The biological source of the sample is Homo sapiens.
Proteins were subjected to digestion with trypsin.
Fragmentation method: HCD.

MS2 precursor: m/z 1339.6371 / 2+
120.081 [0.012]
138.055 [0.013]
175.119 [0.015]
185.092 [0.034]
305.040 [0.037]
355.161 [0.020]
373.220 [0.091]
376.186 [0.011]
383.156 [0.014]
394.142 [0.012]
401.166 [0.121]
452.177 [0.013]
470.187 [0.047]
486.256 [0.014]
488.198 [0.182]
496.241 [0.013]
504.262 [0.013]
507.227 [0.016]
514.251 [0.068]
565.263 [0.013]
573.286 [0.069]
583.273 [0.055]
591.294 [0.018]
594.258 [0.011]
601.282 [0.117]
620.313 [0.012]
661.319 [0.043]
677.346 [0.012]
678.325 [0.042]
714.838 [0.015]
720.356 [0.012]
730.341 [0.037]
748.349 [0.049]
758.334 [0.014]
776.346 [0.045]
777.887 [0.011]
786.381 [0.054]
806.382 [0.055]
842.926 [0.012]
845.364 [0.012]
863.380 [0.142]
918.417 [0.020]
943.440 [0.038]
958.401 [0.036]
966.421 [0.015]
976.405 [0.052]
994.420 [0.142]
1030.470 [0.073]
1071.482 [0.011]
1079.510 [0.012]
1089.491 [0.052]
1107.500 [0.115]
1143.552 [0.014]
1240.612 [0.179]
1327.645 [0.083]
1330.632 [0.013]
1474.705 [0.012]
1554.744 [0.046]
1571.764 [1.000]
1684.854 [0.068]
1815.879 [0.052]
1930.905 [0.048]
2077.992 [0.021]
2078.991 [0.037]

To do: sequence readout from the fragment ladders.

The 2+ precursor at m/z 1339.6371 corresponds to a neutral mass of 2677.260 Da.

y series, read from the C-terminus, starting from water plus a proton (19.018):
y1 175.119: +156.101 = R
y3 373.220: +198.101 = a gap that fits P + T (order open)
y4 504.262: +131.042 = M
y5 591.294: +87.032 = S
y6 678.325: +87.031 = S
y7 806.382: +128.057 = Q
y8 943.440: +137.058 = H
y9 1030.470: +87.030 = S
y10 1143.552: +113.082 = L/I
y11 1240.612: +97.060 = P
y12 1327.645: +87.033 = S
y13 1474.705: +147.060 = F
y14 1571.764: +97.059 = P
y15 1684.854: +113.090 = L/I
y16 1815.879: +131.025 = M
y17 1930.905: +115.026 = D
y18 2077.992: +147.087 = F
From the final y ion to the full peptide (MH+): 600.27 = residues left unassigned

b series, N-terminal end first, starting from the mass of a proton (1.007):
b2 185.092: +184.085 = a gap that fits P + S (order open)
b? 488.198: +303.106 = residues left unassigned
b? 601.282: +113.084 = L/I
b? 748.349: +147.067 = F
b? 863.380: +115.031 = D
b? 994.420: +131.040 = M
b? 1107.500: +113.080 = L/I

Sequence with mass gaps: [gap 184.085][gap 303.106]LFDMLPFSPLSHQSSM[gap 198.101]R. Leu and Ile weigh the same, so both are written L.

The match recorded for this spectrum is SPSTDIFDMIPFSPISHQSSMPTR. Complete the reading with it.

SP weighs 184.085, for the gap of 184.085.
STD weighs 303.107, for the gap of 303.106.
PT weighs 198.100, for the gap of 198.101.
The whole peptide comes to 2677.252 Da, against 2677.260 measured.

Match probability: 99%
Peak annotations: 175.12 is y1 | 373.22 is y3 | 504.26 is y4 | 591.29 is y5 | 678.33 is y6 | 806.38 is y7 | 943.44 is y8 | 1030.47 is y9 | 1143.55 is y10 | 1240.61 is y11 | 1327.65 is y12 | 1474.71 is y13 | 1571.76 is y14 | 786.38 is y14++ | 1684.85 is y15 | 842.93 is y15++ | 1815.88 is y16 | 1930.91 is y17 | 2077.99 is y18 | 185.09 is b2 | 488.20 is b5 | 601.28 is b6 | 748.35 is b7 | 863.38 is b8 | 994.42 is b9 | 1107.50 is b10 | 486.26 is y4-H2O | 573.29 is y5-H2O | 1554.74 is y14-NH3 | 355.16 is b4-H2O | 470.19 is b5-H2O | 583.27 is b6-H2O | 730.34 is b7-H2O | 845.36 is b8-H2O | 976.41 is b9-H2O | 1089.49 is b10-H2O | 720.36 is a7 | 966.42 is a9 | 1079.51 is a10 | 1330.63 is precursor-H2O++ | 376.19 is int. DIF | 394.14 is int. FDM | 401.17 is int. PSTD | 507.23 is int. IFDM | 514.25 is int. PSTDI | 661.32 is int. PSTDIF | 120.08 is imm F | 2078.99 is y18 isotope